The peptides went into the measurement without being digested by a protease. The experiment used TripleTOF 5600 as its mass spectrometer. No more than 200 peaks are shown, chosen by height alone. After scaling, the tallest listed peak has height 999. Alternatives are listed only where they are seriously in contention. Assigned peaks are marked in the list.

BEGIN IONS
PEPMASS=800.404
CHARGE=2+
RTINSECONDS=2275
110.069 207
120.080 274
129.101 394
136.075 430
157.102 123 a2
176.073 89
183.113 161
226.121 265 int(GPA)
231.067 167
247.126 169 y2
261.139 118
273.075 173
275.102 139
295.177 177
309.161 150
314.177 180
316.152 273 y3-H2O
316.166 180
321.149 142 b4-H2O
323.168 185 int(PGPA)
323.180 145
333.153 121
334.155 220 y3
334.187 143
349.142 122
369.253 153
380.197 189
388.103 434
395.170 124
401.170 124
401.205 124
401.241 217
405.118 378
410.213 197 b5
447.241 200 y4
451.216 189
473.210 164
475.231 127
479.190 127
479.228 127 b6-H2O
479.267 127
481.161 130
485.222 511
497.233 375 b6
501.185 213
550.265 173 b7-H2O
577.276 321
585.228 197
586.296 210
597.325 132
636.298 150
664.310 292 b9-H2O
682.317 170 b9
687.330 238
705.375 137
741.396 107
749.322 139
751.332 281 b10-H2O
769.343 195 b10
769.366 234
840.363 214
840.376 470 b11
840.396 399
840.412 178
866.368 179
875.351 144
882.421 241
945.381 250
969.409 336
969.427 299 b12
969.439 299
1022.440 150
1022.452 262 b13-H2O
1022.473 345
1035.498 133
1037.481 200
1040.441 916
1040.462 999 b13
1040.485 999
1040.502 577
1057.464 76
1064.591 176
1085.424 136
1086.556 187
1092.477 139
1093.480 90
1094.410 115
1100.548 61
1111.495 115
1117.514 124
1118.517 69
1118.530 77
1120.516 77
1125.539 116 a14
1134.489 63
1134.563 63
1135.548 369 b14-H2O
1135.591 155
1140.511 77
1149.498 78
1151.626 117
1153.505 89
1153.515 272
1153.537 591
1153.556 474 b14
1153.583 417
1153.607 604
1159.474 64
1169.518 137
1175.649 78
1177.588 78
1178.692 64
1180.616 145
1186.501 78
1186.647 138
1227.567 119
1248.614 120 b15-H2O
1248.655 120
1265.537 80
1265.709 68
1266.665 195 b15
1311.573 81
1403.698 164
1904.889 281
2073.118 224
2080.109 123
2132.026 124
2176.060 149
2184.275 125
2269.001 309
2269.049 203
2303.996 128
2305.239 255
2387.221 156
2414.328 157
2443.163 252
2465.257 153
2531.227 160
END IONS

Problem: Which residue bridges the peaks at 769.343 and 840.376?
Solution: The gap comes to 71.033. The residue that fits is alanine (A), residue mass 71.037.

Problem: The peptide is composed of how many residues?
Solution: Number of residues: 18.

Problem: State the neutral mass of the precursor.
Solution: 1598.793 Da, i.e. (m/z − 1.00728) × 2.

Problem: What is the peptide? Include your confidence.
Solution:
#1 SPGPASAGGSAEALLSDL (0.99)